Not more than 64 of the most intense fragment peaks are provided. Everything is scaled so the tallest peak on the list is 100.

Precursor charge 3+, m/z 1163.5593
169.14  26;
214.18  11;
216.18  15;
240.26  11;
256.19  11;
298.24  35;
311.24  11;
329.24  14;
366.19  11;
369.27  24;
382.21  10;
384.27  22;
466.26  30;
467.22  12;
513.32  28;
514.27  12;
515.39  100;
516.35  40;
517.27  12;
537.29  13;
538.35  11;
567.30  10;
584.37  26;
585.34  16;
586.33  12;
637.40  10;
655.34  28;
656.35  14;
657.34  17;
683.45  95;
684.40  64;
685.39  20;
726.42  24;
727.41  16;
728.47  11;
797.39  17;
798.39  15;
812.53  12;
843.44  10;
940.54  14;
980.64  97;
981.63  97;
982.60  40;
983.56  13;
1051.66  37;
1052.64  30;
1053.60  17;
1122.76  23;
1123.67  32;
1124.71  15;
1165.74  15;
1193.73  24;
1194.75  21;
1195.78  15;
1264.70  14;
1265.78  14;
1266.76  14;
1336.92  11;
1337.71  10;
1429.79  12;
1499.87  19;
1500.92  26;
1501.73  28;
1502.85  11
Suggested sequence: SASKPDAPM[+15.9949]NAEAAAAPASQEAAAAAAAPAEPAPAEAK (confidence 90%)
Mods: oxidation on M9
Chemical formula: C146H234N42O55S
Calculated monoisotopic mass: 3487.6525 Da
Precursor mass error: +1.0 ppm
Explained intensity: 38%
Bond coverage: 10 of 37
From protein: Neurofilament heavy polypeptide (LOC725960, A0A7M7FZR7)
Residues: 38-75
Species: Apis mellifera
Observed mass: 3487.656 Da
Order not fixed by the main ion series: S1-A7, P8-A16, P17-A24, P29-A30, P32-A33, P34-K38
Interpreted peaks:
y(3)-H2O or b(7)++ 329.24
y(5) 515.39
y(5) 13C 516.35
b(7) 657.34
y(7) 683.45
y(8) 812.53
y(10) 980.64
y(11) 1051.66
y(11) 13C 1052.64
y(12) 1122.76
y(13) 1193.73
y(13) 13C 1194.75
y(14) 1264.70
y(14) 13C 1265.78
b(16) 1499.87
y(33)-H2O++ 1500.92

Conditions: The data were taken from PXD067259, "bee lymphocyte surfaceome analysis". Species of origin: Apis mellifera. The sample: material: hemocytes; extract: cell-surface tryptic shaving peptides. Digested with trypsin. The peptide ions were fragmented by HCD; the mass spectrometer was Orbitrap Exploris 240. The fragment scans are low resolution (about ±0.5 m/z).